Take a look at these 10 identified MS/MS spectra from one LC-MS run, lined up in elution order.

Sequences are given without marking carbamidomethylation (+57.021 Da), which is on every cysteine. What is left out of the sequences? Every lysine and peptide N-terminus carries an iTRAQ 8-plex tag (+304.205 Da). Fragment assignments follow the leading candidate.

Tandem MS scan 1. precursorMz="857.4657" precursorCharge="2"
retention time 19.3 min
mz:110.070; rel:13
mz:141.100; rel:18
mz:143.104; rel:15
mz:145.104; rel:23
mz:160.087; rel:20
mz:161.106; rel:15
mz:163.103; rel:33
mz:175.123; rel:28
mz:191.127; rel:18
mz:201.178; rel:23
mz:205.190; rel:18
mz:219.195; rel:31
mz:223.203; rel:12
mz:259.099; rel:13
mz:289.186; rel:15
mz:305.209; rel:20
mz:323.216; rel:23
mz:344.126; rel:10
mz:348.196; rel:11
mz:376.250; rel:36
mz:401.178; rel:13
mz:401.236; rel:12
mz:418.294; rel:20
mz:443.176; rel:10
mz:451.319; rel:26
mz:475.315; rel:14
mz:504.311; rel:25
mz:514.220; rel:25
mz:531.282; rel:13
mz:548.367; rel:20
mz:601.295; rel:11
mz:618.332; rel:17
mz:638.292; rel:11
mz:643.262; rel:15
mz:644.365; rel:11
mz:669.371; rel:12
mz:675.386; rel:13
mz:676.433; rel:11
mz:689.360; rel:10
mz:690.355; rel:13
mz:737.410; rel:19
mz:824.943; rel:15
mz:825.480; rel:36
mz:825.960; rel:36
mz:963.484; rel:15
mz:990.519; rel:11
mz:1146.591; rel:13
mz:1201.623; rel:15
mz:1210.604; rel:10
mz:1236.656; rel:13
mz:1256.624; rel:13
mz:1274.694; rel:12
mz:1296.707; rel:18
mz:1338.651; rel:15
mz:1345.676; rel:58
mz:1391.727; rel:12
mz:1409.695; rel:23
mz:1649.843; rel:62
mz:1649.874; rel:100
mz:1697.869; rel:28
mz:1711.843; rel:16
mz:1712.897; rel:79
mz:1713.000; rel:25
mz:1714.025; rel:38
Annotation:
mz,ion
376.25,b_1
401.18,y_3-17
504.31,b_2
531.28,y_4
601.30,y_5-17
618.33,y_5
644.37,b_4-64
689.36,y_6
690.36,b_4-18
1146.59,y_11-64
1210.60,y_11
1296.71,b_10
1338.65,y_12
Candidates, best first:
- AQGM[+15.9949]FGLASIQDR	90%
Elemental formula: C66[13C]7H120N21[15N]O23S | Backbone bonds with an ion: 6 of 12 | Protein's organism: Arachis hypogaea | Order not shown by the fragments: G3-L7, Q11-R13

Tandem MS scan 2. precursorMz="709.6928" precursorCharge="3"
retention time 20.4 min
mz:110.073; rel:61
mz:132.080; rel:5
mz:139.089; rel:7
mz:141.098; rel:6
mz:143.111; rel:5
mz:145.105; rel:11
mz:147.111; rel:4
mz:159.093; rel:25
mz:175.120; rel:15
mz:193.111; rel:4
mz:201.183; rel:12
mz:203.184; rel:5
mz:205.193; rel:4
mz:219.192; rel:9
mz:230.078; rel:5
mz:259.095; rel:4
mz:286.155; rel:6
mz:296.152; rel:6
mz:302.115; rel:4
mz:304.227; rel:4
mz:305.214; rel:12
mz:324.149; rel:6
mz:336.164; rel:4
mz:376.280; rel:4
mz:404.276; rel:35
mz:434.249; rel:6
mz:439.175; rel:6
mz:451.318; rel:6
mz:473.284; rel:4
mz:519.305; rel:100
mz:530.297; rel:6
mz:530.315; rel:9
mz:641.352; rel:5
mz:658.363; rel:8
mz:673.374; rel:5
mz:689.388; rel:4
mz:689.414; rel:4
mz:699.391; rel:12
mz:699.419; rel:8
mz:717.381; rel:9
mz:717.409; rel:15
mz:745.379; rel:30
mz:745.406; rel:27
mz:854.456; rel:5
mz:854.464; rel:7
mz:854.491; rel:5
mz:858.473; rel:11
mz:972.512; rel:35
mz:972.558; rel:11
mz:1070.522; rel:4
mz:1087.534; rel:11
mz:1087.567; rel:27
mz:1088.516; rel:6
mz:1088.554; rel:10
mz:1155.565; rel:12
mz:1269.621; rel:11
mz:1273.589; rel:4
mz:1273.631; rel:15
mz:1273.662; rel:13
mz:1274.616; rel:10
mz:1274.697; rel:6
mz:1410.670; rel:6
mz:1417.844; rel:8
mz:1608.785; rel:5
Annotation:
mz,ion
110.07,Imm-H
159.09,Imm-W
175.12,y_1
230.08,internal-DN
286.16,y_2-17
336.16,internal-PTH
376.28,a_1
404.28,b_1
473.28,y_4
519.31,b_2
530.30,y_5
658.36,y_6
689.41,a_4
699.39,b_4-18
717.41,b_4
745.41,y_7
854.46,b_5
858.47,y_8
972.51,y_9
1070.52,y_10-17
1087.53,y_10
1155.57,b_7
1269.62,b_8
1273.63,y_11
1410.67,y_12
1608.79,y_14
Candidates, best first:
- VDPTHWDNISQGGLQR	99%
Elemental formula: C85[13C]7H143N28[15N]O29 | Backbone bonds with an ion: 12 of 15 | Protein's organism: Arachis hypogaea | Order not shown by the fragments: P3-T4, G13-Q15

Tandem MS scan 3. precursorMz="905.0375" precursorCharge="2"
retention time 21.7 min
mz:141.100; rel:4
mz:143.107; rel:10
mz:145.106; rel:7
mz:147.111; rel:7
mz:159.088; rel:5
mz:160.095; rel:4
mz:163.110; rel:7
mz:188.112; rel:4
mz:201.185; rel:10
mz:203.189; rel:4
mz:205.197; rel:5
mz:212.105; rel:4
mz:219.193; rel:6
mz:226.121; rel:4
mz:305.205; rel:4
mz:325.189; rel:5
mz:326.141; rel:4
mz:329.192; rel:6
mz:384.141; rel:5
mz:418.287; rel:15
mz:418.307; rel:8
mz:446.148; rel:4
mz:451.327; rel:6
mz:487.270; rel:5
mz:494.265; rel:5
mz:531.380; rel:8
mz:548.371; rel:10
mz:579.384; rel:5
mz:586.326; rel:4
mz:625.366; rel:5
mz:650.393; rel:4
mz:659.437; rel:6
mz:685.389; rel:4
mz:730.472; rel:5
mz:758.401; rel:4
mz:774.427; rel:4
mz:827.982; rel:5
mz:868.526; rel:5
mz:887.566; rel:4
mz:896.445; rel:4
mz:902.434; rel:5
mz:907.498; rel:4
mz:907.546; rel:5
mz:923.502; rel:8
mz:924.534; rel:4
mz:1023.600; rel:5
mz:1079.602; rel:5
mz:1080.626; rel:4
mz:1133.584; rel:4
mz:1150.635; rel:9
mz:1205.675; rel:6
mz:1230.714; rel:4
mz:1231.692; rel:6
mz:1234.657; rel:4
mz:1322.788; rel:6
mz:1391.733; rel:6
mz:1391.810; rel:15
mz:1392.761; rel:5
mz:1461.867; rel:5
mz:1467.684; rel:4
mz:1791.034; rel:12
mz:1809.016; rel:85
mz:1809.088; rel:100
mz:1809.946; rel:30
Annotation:
mz,ion
329.19,y_3
487.27,y_5
531.38,b_2
586.33,y_6
659.44,b_3
685.39,y_7
730.47,b_4
923.50,y_9
1079.60,y_11
1133.58,y_12-17
1150.64,y_12
1322.79,b_10
Candidates, best first:
- ILQAGVHTVVGTPGR	90%
Elemental formula: C73[13C]7H137N24[15N]O22 | Backbone bonds with an ion: 8 of 14 | Order not shown by the fragments: I1-L2, G5-V6, H7-T8, G11-T12, P13-R15

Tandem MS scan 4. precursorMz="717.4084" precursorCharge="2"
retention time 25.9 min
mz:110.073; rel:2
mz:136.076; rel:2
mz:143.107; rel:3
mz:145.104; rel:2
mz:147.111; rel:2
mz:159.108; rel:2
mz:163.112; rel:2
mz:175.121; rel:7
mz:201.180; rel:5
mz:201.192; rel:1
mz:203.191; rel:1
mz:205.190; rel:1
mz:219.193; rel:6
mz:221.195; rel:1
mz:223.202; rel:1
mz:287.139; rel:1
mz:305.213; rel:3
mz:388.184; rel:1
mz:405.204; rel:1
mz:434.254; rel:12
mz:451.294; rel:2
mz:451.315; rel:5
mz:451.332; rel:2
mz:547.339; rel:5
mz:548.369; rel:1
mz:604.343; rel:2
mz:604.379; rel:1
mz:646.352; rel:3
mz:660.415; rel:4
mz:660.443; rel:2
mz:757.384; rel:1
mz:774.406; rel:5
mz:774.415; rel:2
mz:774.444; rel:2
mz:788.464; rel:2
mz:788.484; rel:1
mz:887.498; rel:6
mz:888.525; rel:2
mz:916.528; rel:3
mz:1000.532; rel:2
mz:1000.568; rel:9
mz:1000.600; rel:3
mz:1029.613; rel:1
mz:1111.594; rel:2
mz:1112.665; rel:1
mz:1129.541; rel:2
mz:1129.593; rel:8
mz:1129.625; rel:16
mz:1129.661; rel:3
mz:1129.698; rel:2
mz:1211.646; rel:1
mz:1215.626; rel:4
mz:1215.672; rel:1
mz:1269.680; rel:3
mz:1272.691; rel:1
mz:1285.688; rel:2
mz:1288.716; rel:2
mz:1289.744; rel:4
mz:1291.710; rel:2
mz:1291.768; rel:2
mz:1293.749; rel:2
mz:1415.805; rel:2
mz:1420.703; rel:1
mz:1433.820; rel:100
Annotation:
mz,ion
175.12,y_1
287.14,y_2-17
305.21,cleaved tag
388.18,y_3-17
405.20,y_3
434.25,b_1
547.34,b_2
646.35,y_5
660.42,b_3
757.38,y_6-17
774.42,y_6
788.48,b_4
887.50,y_7
916.53,b_5
1000.57,y_8
1029.61,b_6
1112.67,b_7-18
1433.82,precursor
Candidates, best first:
- ELLQQITER	99%
Elemental formula: C55[13C]7H108N17[15N]O20 | Backbone bonds with an ion: 7 of 8 | Order not shown by the fragments: T7-E8

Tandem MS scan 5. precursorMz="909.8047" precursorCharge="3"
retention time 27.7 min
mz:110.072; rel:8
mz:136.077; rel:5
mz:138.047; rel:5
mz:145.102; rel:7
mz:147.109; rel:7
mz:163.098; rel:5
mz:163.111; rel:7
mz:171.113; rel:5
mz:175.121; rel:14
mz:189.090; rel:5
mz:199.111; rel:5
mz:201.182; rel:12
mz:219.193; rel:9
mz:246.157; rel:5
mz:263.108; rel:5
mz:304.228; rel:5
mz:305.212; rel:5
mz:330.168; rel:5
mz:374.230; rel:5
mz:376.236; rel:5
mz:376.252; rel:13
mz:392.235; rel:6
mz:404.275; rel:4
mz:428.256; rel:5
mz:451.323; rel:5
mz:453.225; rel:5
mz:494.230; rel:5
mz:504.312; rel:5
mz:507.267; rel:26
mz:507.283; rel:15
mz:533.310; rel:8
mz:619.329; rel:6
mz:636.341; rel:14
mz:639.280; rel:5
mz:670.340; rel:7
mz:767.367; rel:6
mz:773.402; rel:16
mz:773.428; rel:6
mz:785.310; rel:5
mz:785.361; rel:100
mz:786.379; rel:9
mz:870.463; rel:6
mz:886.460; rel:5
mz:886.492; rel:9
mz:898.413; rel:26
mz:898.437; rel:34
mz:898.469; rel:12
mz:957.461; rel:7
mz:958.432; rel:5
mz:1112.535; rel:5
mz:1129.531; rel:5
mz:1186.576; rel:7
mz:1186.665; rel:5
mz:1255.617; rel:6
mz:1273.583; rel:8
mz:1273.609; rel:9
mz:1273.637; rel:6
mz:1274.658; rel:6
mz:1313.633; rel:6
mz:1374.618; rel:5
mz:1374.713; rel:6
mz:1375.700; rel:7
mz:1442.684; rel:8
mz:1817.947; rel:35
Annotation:
mz,ion
110.07,Imm-H
136.08,Imm-Y
171.11,internal-GL
175.12,y_1
246.16,y_2
305.21,cleaved tag
507.27,b_2
619.33,y_5-17
636.34,y_5
670.34,b_3
773.40,y_6
785.36,b_4
886.49,y_7
898.44,b_5
1112.54,y_9-17
1186.58,y_10
1255.62,y_11-18
1273.64,y_11
Candidates, best first:
- SDYDIPTSGLTSGNELHNYIAR	99%
Elemental formula: C111[13C]7H183N32[15N]O41 | Backbone bonds with an ion: 11 of 21 | Order not shown by the fragments: S1-D2, P6-T11, G13-E15, N18-I20

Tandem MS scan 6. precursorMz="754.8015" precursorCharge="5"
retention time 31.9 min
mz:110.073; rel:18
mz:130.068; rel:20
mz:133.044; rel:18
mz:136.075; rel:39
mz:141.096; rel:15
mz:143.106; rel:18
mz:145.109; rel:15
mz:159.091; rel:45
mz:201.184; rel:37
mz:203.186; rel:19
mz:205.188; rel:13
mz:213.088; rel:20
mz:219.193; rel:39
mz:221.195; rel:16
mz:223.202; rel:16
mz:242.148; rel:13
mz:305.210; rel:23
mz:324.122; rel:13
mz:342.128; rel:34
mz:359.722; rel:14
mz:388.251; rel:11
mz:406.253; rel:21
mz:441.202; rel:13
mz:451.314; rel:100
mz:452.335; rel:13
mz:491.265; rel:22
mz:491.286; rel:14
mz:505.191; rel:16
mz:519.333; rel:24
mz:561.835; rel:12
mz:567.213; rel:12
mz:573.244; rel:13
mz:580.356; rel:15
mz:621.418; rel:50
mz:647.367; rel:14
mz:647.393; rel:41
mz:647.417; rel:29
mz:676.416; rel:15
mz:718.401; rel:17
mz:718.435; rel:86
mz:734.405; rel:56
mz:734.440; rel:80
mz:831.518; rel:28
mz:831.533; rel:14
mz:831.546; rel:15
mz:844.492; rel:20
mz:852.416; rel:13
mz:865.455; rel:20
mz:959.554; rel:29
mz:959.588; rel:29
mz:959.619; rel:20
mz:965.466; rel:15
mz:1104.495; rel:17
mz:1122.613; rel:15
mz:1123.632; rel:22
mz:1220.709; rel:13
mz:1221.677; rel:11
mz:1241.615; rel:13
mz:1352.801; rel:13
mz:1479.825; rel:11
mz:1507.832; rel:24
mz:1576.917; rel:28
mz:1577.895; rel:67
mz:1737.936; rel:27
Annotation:
mz,ion
136.08,Imm-Y
159.09,Imm-W
305.21,cleaved tag
342.13,internal-PDE
406.25,b_1
451.31,y_1
519.33,b_2
580.36,y_2
647.39,b_3
718.44,b_4
734.44,y_4
831.52,b_5
844.49,internal-PAGWK
959.59,b_6
1352.80,y_6
1577.90,y_9
1737.94,y_10
Candidates, best first:
- TLQALQYVQENPDEVCPAGWKPGEK	90%
Elemental formula: C147[13C]21H265N42[15N]3O50S | Backbone bonds with an ion: 12 of 24 | Order not shown by the fragments: Y7-V15, P17-G19, W20-K21, P22-G23

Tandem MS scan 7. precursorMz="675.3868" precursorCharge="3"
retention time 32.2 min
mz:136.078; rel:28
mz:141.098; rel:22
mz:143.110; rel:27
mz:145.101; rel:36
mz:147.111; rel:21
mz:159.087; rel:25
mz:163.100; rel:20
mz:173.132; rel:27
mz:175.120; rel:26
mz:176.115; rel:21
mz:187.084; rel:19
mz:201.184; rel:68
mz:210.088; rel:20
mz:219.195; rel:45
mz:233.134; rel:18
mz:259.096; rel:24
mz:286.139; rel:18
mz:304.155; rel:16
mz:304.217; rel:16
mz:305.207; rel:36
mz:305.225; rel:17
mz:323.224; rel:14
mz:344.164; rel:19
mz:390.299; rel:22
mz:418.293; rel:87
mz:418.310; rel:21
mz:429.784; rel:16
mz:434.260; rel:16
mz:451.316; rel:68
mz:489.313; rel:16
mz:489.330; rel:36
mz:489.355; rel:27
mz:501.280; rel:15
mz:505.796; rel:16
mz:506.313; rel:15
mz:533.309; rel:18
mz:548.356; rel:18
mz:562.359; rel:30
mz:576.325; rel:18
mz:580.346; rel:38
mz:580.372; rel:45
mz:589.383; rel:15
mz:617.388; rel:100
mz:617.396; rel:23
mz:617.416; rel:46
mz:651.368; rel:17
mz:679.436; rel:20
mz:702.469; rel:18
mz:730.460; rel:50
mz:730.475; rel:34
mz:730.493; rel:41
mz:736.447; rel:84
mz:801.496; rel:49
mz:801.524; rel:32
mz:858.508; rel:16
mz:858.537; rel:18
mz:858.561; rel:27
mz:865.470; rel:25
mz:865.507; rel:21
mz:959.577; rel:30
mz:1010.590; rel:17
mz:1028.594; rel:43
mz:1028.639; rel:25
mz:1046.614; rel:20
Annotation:
mz,ion
286.14,internal-EGV
390.30,a_1
418.29,b_1
451.32,y_1
489.33,b_2
533.31,y_7^2+
562.36,y_2-18
580.37,y_2
617.40,b_3
679.44,y_3
730.48,b_4
736.45,y_4
801.52,b_5
858.54,b_6
865.51,y_5
959.58,b_7
1028.59,b_8-18
1046.61,b_8
Candidates, best first:
- LAQLAGTSIEGVEK	99%
Elemental formula: C75[13C]14H154N22[15N]2O28 | Backbone bonds with an ion: 13 of 13 | Protein's organism: Arachis hypogaea | Order not shown by the fragments: none

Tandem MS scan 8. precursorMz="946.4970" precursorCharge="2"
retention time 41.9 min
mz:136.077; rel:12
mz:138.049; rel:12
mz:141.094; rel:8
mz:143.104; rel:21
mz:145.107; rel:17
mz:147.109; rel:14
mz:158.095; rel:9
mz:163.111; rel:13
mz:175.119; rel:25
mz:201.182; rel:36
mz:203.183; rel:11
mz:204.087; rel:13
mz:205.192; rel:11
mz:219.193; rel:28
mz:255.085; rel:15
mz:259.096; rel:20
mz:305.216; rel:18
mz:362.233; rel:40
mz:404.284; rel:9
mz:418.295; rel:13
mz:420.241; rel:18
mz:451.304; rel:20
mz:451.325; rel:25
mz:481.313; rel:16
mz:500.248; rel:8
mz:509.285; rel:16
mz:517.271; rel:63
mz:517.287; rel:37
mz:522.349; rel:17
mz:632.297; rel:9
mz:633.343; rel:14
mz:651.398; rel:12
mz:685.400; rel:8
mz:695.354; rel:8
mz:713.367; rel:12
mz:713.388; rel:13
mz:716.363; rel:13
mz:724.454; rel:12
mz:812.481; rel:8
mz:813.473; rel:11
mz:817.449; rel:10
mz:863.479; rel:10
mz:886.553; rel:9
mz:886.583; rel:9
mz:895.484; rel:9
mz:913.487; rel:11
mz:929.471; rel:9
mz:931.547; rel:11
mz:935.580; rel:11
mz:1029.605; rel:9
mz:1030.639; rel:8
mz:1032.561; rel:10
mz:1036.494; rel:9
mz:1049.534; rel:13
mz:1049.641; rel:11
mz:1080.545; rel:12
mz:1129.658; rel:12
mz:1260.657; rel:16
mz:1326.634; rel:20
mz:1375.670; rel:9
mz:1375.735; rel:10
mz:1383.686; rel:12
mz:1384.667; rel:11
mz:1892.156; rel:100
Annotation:
mz,ion
158.10,y_1-17
175.12,y_1
362.23,b_1
481.31,a_2
500.25,y_5-17
517.27,y_5
632.30,y_6
685.40,a_4
713.39,b_4
895.48,b_6-18
1260.66,b_9
1326.63,y_12
1375.67,b_10
Candidates, best first:
- GFGFVTFAEDGVADR	90%
Elemental formula: C79[13C]7H126N21[15N]O26 | Backbone bonds with an ion: 6 of 14 | Order not shown by the fragments: F2-G3, V5-E9, G11-D14

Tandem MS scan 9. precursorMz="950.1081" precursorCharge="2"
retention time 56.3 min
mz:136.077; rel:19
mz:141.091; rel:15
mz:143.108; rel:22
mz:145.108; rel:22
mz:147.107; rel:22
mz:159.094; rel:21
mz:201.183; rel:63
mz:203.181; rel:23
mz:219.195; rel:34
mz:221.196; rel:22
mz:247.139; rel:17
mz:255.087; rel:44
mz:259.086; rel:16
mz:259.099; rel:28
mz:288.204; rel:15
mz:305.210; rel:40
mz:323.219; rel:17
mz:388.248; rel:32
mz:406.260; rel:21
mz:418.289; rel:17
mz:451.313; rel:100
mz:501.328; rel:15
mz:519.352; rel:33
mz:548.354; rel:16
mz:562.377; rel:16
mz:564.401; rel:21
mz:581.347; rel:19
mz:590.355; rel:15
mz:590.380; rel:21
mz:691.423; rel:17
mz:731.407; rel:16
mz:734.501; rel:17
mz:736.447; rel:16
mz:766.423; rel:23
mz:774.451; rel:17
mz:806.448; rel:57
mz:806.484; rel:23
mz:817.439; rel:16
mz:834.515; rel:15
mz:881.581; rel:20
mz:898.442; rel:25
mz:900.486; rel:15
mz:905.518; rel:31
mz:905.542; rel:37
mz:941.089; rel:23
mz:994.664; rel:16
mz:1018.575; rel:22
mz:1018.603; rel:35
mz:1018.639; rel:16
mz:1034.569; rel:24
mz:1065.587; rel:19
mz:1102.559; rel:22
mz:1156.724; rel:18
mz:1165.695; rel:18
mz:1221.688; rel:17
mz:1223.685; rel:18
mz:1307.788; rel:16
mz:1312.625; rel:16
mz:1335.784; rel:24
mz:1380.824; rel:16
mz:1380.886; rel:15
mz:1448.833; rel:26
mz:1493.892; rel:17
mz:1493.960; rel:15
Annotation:
mz,ion
305.21,cleaved tag
406.26,b_1
451.31,y_1
501.33,b_2-18
519.35,b_2
562.38,a_3
564.40,y_2
590.38,b_3
691.42,b_4
734.50,y_4
806.45,b_5
881.58,y_5
905.52,b_6
941.09,precursor-18^2+
994.66,y_6
1018.60,b_7
1165.70,b_8
1307.79,a_10
1335.78,b_10
1380.82,y_10
Candidates, best first:
- TLATDVLFGLLK	90%
- TLATDVLFGLIK	10%
Elemental formula: C75[13C]14H151N19[15N]2O23 | Backbone bonds with an ion: 10 of 11 | Order not shown by the fragments: G9-L10

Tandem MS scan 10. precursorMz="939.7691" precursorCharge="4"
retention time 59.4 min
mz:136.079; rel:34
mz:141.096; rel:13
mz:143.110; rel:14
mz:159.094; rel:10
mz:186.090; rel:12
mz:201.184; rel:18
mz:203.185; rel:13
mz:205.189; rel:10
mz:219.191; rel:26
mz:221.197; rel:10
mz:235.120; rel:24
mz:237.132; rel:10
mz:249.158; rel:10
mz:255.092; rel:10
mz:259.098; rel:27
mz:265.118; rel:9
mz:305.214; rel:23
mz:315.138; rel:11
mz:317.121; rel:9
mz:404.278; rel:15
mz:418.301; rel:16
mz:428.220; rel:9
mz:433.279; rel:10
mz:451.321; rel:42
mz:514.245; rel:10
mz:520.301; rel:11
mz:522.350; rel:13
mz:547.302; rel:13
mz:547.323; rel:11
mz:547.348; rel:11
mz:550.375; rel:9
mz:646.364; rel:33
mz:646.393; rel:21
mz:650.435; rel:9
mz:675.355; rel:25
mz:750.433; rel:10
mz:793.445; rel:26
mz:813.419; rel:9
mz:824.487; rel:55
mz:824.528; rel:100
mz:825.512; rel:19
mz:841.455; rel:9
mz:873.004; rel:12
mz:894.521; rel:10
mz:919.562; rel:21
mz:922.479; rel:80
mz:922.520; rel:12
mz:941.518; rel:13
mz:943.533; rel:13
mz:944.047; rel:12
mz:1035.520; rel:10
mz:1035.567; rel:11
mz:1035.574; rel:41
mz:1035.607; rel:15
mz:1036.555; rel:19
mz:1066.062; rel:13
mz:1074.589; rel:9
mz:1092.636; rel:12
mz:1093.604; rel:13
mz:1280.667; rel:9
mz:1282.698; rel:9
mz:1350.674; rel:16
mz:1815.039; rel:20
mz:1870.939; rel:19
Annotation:
mz,ion
305.21,cleaved tag
433.28,b_1
451.32,y_1
547.32,b_2
646.39,b_3
793.45,b_4
824.53,y_4
922.48,b_5
943.53,y_15^2+
1035.57,b_6
1066.06,y_17^2+
1074.59,b_7-18
1815.04,y_14
1870.94,b_13
Candidates, best first:
- QNVFEIGQEYINMAASLEGLSPHVPLYK	90%
Elemental formula: C157[13C]14H267N41[15N]2O49S | Backbone bonds with an ion: 11 of 27 | Order not shown by the fragments: G7-I11, N12-M13, A15-V24, P25-Y27

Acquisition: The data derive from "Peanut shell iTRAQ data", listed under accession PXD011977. The sample derives from Arachis hypogaea. Recorded for this sample: run type: fraction series; material: shell; extract: high-pH reversed-phase peptide fraction; itraq channels: mixed treatment conditions. Proteolysis: trypsin. Spectra from TripleTOF 5600.